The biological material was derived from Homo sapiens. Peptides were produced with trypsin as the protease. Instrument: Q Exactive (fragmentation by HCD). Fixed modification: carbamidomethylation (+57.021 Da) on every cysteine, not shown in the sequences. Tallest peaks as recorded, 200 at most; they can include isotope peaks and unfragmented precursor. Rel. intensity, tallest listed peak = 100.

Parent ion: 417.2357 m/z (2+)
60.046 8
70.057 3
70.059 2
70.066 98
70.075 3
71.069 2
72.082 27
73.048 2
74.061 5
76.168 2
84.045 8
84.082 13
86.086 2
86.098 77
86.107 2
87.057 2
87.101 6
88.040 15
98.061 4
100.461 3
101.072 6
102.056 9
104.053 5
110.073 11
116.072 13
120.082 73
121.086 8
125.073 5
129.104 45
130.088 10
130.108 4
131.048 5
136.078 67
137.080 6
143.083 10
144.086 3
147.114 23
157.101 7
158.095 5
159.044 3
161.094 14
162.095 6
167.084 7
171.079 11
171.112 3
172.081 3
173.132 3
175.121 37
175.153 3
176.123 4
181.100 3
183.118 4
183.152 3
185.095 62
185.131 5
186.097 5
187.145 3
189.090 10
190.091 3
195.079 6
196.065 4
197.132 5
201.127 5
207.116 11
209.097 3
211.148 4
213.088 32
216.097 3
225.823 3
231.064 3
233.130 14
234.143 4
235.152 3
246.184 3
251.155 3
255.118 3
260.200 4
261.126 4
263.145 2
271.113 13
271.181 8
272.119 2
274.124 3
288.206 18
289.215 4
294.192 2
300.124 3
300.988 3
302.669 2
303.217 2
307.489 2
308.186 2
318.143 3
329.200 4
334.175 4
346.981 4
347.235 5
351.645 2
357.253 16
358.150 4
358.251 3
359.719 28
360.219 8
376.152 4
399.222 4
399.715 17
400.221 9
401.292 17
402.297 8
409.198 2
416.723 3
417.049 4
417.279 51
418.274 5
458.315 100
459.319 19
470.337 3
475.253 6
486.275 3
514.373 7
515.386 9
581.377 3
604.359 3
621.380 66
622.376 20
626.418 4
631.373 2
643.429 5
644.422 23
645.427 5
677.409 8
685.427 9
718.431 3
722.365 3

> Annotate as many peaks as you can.
y(1) +R (175.121) | y(2) +I (288.206) | y(3) +I (401.292) | y(4) +G (458.315) | y(5) +Y (621.380) | y(6) +P (718.431) | y(6)++ (359.719) | b(2) +DP (213.088) | b(3) +Y (376.152) | y(1)-NH3 (158.095) | y(2)-NH3 (271.181) | y(5)-NH3 (604.359) | b(2)-H2O (195.079) | b(3)-H2O (358.150) | a(1) (88.040) | a(2) (185.095) | int. PY-CO (233.130) | int. PY (261.126) | immonium P (70.066) | immonium L/I (86.098) | immonium Y (136.078) | immonium P isotope (71.069) | immonium L/I isotope (87.101) | immonium Y isotope (137.080) | y(1) isotope (176.123) | a(2) isotope (186.097) | y(6)++ isotope (360.219) | y(3) isotope (402.297) | y(4) isotope (459.319)

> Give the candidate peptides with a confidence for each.
DPYGIIR, confident